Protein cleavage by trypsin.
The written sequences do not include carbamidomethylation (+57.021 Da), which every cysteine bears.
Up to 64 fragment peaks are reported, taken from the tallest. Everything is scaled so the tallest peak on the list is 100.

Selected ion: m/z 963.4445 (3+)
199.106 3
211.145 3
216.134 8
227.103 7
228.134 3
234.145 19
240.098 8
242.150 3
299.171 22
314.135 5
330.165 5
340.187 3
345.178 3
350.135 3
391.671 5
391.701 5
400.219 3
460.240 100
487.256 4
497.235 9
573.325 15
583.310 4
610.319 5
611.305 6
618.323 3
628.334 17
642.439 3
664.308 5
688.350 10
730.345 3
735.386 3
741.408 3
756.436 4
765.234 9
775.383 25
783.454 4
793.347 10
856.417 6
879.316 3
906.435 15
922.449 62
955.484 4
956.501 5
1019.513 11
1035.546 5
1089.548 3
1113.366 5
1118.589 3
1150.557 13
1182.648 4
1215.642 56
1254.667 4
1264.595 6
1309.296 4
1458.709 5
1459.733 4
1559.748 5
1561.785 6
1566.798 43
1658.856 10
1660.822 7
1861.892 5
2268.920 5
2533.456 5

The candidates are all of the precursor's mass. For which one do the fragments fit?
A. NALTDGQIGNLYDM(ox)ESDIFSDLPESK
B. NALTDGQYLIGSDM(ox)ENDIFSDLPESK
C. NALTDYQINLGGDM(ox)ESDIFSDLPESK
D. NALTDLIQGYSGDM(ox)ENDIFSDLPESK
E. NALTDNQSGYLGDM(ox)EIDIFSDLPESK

Chosen: D (NALTDLIQGYSGDM(ox)ENDIFSDLPESK). Tally of matched b and y ions: 10 for A, 12 for B, 10 for C, 14 for D and 10 for E.

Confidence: 99%
Peaks accounted for:
mz,ion
199.106,internal PE-28
211.145,internal LP
216.134,y2-18
227.103,internal PE
234.145,y2
242.150,internal IQ
299.171,b3
314.135,internal PES
330.165,internal LTD
340.187,internal LPE
345.178,y3-18
350.135,internal FSD
400.219,b4
460.240,y4
497.235,b5-18
573.325,y5
610.319,b6-18
611.305,b6-17
628.334,b6
688.350,y6
741.408,b7
775.383,y7
922.449,y8
1035.546,y9
1089.548,b10
1150.557,y10
1264.595,y11